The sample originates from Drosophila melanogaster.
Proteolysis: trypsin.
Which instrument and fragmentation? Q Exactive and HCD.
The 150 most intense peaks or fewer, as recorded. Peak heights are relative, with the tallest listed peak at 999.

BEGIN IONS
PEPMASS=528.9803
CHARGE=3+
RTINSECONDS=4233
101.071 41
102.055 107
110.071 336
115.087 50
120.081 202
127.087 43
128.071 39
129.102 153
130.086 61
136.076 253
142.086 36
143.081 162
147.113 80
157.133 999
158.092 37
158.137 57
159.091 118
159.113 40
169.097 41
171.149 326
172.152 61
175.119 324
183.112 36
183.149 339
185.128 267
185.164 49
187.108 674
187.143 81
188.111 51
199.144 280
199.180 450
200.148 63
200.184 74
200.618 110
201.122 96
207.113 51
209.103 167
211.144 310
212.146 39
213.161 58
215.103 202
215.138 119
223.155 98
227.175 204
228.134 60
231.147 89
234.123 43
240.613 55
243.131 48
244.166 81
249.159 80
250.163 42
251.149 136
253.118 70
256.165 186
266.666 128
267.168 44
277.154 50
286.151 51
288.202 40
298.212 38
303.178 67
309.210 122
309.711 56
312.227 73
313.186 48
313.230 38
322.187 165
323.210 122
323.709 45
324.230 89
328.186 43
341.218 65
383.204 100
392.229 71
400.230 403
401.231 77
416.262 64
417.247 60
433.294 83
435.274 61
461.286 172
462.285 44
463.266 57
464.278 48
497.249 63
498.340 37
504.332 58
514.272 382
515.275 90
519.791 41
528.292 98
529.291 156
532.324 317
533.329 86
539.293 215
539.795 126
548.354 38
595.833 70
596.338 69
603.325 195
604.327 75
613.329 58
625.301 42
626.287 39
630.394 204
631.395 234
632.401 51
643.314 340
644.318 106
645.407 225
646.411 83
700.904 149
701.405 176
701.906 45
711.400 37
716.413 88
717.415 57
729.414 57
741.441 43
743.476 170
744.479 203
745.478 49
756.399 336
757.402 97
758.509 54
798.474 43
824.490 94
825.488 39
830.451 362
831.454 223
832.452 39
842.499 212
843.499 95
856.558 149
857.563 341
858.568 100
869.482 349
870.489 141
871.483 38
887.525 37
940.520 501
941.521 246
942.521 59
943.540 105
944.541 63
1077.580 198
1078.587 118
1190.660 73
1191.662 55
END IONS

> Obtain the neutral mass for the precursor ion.
Neutral mass = 3 × (m/z − 1.00728) = 1583.919 Da.

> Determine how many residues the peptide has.
14 residues long.

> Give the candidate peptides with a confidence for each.
ALPILHALLENPQR (very strong, 99%)

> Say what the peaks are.
immonium Q at 101.071 | immonium E at 102.055 | immonium H at 110.071 | a(2)+ at 157.133 | y(1)-NH3+ at 158.092 | a(2)+ iso1 at 158.137 | y(1)+ at 175.119 | b(2)+ at 185.128 | y(3)++ at 200.618 | y(2)-NH3+ at 286.151 | int. ALL at 298.212 | y(2)+ at 303.178 | int. LHA at 322.187 | b(6)++ at 323.210 | b(6)++ iso1 at 323.709 | int. LPI at 324.230 | y(3)-NH3+ at 383.204 | y(3)+ at 400.230 | y(3)+ iso1 at 401.231 | int. ILHA at 435.274 | int. PILH at 461.286 | int. PILH iso1 at 462.285 | y(4)-NH3+ at 497.249 | y(4)+ at 514.272 | y(4)+ iso1 at 515.275 | int. PILHA at 532.324 | int. PILHA iso1 at 533.329 | y(9)++ at 539.293 | y(9)++ iso1 at 539.795 | y(10)++ at 595.833 | y(10)++ iso1 at 596.338 | y(5)-H2O+ at 625.301 | y(5)-NH3+ at 626.287 | y(5)+ at 643.314 | y(5)+ iso1 at 644.318 | b(6)+ at 645.407 | b(6)+ iso1 at 646.411 | y(12)++ at 700.904 | y(12)++ iso1 at 701.405 | y(12)++ iso2 at 701.906 | y(6)+ at 756.399 | y(6)+ iso1 at 757.402 | y(7)+ at 869.482 | y(7)+ iso1 at 870.489 | y(8)+ at 940.520 | y(8)+ iso1 at 941.521 | y(8)+ iso2 at 942.521 | y(9)+ at 1077.580 | y(9)+ iso1 at 1078.587 | y(10)+ at 1190.660 | y(10)+ iso1 at 1191.662